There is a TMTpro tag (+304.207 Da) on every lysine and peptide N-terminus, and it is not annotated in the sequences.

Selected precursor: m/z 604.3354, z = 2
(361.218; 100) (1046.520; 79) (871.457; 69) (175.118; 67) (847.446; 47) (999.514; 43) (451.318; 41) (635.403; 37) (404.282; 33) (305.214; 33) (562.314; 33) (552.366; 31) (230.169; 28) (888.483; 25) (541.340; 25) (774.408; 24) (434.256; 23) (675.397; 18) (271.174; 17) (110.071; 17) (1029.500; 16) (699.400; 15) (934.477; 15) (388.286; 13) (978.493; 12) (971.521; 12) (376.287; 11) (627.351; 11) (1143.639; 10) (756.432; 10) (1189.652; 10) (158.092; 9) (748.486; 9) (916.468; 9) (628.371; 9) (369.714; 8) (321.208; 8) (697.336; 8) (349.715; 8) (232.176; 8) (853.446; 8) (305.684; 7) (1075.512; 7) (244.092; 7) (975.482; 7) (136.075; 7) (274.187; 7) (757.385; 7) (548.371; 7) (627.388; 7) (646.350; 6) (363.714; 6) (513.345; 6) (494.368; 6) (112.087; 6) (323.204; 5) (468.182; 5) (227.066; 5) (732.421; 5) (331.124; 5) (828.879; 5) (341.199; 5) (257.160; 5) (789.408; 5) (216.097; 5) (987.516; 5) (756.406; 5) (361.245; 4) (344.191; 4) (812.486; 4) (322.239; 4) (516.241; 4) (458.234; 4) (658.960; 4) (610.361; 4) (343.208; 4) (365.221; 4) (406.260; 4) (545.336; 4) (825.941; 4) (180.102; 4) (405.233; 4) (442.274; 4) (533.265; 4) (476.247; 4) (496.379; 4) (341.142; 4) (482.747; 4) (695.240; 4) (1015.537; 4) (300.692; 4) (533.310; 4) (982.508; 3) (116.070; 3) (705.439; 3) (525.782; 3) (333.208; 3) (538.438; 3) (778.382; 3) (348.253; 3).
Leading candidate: EQIGDSVR
Reliability: confident, 99%
Also possible: none in contention
Formula: C44[13C]7H87N13[15N]2O18
Calculated monoisotopic mass: 1206.6529 Da
Precursor error: +2.8 ppm
Matched intensity: 35%
Measured neutral mass: 1206.656 Da
Identified fragments: 112.087: immonium R-NH3 | 158.092: y1-NH3 | 175.118: y1 | 257.160: y2-NH3 | 274.187: y2 | 305.214: intact tag | 343.208: y3-H2O | 344.191: y3-NH3 | 361.218: y3 | 406.260: a1 | 434.256: b1 | 458.234: y4-H2O | 476.247: y4 | 516.241: y5-NH3 | 533.265: y5 | 562.314: b2 | 646.350: y6 | 675.397: b3 | 732.421: b4 | 757.385: y7-NH3 | 774.408: y7 | 847.446: b5 | 916.468: b6-H2O | 934.477: b6 | 1015.537: b7-H2O

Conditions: Sample organism: Mus musculus. Experimental condition: strain: C57BL/6J; genotype: wild type; mixed in run: ages 6, 15, 24 and 30 months. Digestion was done with trypsin. What were the spectra measured on? Orbitrap Fusion Lumos.